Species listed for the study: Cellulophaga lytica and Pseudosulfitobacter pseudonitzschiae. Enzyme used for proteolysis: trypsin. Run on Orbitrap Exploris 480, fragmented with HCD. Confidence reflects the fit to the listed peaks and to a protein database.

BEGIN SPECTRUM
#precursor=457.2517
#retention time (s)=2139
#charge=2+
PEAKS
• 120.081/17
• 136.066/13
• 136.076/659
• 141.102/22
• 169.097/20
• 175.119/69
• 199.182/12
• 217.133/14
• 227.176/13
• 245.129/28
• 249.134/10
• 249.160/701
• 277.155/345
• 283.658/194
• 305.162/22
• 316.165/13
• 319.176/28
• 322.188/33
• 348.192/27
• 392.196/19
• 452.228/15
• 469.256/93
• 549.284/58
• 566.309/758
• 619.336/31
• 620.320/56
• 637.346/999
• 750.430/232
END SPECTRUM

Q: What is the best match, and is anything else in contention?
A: YLAPFFR (confident, 99%)

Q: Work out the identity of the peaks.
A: 637.346 -> y5+ | 566.309 -> y4+ | 249.160 -> a2+ | 136.076 -> imm. Y | 277.155 -> b2+ | 750.430 -> y6+ | 283.658 -> y4++ | 469.256 -> y3+ | 175.119 -> y1+ | 549.284 -> y4-NH3+ | 620.320 -> y5-NH3+ | 322.188 -> y2+ | 245.129 -> internal PF | 319.176 -> y5++ | 348.192 -> b3+ | 141.102 -> internal AP-CO | 305.162 -> y2-NH3+ | 169.097 -> internal AP | 392.196 -> internal PFF | 120.081 -> imm. F | 452.228 -> y3-NH3+ | 217.133 -> internal PF-CO | 316.165 -> internal APF

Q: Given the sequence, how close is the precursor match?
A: By calculation the m/z is 457.2502, which means an error of +3.4 ppm.

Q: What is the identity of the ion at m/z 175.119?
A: The peak at m/z 175.119 is the ion y1+, which here means the last residue (R), charge 1+.

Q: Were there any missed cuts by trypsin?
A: Count: 0.